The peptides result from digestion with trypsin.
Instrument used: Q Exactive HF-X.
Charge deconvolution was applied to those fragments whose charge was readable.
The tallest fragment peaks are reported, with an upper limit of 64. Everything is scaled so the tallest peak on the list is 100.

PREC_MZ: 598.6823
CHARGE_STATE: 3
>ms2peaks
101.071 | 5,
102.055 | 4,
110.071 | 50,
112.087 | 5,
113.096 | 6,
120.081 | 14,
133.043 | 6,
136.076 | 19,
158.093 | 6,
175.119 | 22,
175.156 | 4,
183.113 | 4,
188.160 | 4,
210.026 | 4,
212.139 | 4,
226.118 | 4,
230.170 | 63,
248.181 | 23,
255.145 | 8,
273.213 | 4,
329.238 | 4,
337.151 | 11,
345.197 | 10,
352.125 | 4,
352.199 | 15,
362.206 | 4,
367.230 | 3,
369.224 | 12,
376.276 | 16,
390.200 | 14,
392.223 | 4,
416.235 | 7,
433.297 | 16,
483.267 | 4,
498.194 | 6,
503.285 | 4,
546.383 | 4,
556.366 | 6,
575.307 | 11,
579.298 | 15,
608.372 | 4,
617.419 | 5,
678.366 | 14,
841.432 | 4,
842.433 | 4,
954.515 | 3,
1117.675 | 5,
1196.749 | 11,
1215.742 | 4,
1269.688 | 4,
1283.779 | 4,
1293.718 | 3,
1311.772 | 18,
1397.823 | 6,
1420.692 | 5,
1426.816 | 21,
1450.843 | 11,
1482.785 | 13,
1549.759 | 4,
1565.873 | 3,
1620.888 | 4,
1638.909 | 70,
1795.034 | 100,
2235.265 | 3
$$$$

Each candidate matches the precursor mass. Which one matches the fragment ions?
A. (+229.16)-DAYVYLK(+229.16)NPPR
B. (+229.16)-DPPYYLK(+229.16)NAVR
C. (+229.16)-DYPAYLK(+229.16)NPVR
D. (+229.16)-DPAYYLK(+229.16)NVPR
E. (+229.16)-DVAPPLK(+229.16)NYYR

The answer is A. How many b and y ions match? 12 for A, 2 for B, 2 for C, 2 for D and 2 for E.

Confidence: firm
What each peak is: 230.170 [whole tag]; 175.119 [y_1]; 136.076 [imm(Y)]; 1311.772 [b_7]; 579.298 [b_3]; 352.199 [y_3-17]; 678.366 [b_4]; 369.224 [y_3]; 345.197 [b_1]; 255.145 [y_2-17]; 416.235 [b_2]; 158.093 [y_1-17]; 112.087 [imm(R-17)]; 1215.742 [y_8]; 608.372 [y_8^2]; 1283.779 [a_7]; 842.433 [b_5 iso1]; 483.267 [y_4]; 841.432 [b_5]; 954.515 [b_6]